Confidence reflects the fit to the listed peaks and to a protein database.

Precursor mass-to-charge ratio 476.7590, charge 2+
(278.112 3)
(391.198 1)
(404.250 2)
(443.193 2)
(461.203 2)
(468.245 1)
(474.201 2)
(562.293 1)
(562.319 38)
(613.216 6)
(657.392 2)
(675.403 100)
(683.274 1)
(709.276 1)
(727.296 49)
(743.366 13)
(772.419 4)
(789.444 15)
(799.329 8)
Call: YNISASVAK
Probability correct: 99%
Could also be: none close
Modified residues: none
Calculated mass: 951.5025 Da
Precursor error: +0.9 ppm
Backbone bonds with an ion: 4 of 8
Residues whose order the peaks leave open: S4-A5, S6-K9
Peak identities: 675.403 is y7, 562.319 is y6, 789.444 is y8, 772.419 is y8-17, 278.112 is b2, 461.203 is b4-17, 657.392 is y7-18, 404.250 is y4, 468.245 is precursor-17^2, 391.198 is b3

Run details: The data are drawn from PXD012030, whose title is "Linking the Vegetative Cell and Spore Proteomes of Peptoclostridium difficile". The sample was obtained from Clostridioides difficile 630. Sample conditions: strain: 630; method: 15N metabolic labelling; ZIC-HILIC fractionation; nanoLC FT-ICR MS/MS. Digestion protease: trypsin.